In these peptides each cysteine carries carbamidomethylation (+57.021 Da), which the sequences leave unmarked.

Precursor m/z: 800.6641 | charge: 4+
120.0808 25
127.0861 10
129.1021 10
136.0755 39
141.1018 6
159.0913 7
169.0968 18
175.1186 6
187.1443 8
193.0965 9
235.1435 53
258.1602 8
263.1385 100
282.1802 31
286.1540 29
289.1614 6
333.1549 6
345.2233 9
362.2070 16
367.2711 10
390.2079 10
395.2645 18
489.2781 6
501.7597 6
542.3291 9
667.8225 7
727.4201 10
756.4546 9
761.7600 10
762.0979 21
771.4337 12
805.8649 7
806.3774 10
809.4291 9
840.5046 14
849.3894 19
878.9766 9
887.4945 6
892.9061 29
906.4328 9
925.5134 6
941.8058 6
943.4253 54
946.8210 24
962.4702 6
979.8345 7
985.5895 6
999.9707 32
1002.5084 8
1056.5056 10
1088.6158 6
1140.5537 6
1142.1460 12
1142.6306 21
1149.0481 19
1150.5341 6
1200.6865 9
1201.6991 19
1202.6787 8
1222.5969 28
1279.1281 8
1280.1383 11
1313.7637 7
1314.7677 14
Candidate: VYVPALIFGQLLTSSNYDDDEKKVTGGRN, fairly high
Formula: C142H223N37O47
Calculated monoisotopic mass: 3198.6197 Da
Protein match: DNA topoisomerase 2-beta (TOP2B, Q02880)
Neutral mass: 3198.627 Da
Annotation:
120.0808 25 Imm-F
127.0861 10 unknown
129.1021 10 unknown
136.0755 39 Imm-Y
141.1018 6 internal PA-CO
159.0913 7 unknown
169.0968 18 internal PA
175.1186 6 unknown
187.1443 8 unknown
193.0965 9 unknown
235.1435 53 a2
258.1602 8 unknown
263.1385 100 b2
282.1802 31 internal PAL
286.1540 29 unknown
289.1614 6 y2
333.1549 6 internal FGQ
345.2233 9 unknown
362.2070 16 b3
367.2711 10 unknown
390.2079 10 unknown
395.2645 18 internal PALI
489.2781 6 unknown
501.7597 6 unknown
542.3291 9 internal PALIF
667.8225 7 unknown
727.4201 10 unknown
756.4546 9 b7
761.7600 10 unknown
762.0979 21 unknown
771.4337 12 unknown
805.8649 7 y14++
806.3774 10 unknown
809.4291 9 unknown
840.5046 14 unknown
849.3894 19 y15++
878.9766 9 unknown
887.4945 6 unknown
892.9061 29 y16++
906.4328 9 unknown
925.5134 6 unknown
941.8058 6 unknown
943.4253 54 y17++
946.8210 24 y26+++
962.4702 6 unknown
979.8345 7 y27+++
985.5895 6 unknown
999.9707 32 y18++
1002.5084 8 unknown
1056.5056 10 y19++
1088.6158 6 b10
1140.5537 6 y21-NH3++
1142.1460 12 unknown
1142.6306 21 unknown
1149.0481 19 y21++
1150.5341 6 unknown
1200.6865 9 unknown
1201.6991 19 b11
1202.6787 8 unknown
1222.5969 28 y22++
1279.1281 8 y23++
1280.1383 11 unknown
1313.7637 7 unknown
1314.7677 14 b12

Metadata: The sample was taken from Homo sapiens. Sample details: extract: K-GG peptide immunoprecipitation; dose: 15 mg protein input. For these spectra the fragmentation method was HCD.